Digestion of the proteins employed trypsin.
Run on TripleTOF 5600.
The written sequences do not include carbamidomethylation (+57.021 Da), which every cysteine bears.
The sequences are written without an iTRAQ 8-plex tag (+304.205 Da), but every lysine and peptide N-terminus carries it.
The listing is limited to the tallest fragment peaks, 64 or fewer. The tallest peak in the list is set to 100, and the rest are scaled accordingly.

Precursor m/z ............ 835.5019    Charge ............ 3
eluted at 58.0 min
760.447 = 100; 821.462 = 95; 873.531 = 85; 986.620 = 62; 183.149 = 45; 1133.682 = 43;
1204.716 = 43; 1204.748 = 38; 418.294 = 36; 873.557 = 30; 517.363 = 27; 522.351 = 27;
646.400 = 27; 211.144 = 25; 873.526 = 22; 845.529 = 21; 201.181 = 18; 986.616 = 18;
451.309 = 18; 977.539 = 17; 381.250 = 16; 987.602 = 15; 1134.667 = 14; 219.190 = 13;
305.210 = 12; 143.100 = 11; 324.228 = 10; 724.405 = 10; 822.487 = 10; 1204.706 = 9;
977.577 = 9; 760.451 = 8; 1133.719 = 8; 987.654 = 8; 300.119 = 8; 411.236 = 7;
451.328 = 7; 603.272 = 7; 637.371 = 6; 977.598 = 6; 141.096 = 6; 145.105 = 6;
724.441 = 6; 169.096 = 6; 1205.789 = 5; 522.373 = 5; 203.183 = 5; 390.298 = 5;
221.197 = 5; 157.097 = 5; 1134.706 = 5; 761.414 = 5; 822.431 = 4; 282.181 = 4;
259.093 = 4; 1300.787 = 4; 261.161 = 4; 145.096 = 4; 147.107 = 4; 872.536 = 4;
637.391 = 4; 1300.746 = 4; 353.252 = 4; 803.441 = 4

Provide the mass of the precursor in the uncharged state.
2503.484 Da, obtained as 3 × (m/z − 1.00728).

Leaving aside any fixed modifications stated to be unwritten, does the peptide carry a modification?
No, nothing to report.

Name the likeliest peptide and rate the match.
LVENILFAPILGVPSDAK
Est. probability: 0.99
Alternative assignments: none in contention

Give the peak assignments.
157.097 = internal-GV | 169.096 = internal-AP | 183.149 = internal-PI-CO | 211.144 = internal-PI | 282.181 = internal-API | 300.119 = internal-PSD | 305.210 = whole tag | 324.228 = internal-PIL | 381.250 = internal-PILG | 390.298 = a1 | 411.236 = y5 2+ | 418.294 = b1 | 517.363 = b2 | 522.351 = y2 | 637.391 = y3 | 646.400 = b3 | 724.405 = y4 | 760.451 = b4 | 803.441 = y5-H2O | 821.462 = y5 | 873.531 = b5 | 977.539 = y7 | 986.620 = b6 | 1133.682 = b7 | 1204.716 = b8 | 1300.787 = y10

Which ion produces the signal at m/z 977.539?
The peak at m/z 977.539 is assigned to y7, which represents the last 7 residues (GVPSDAK), charge 1+.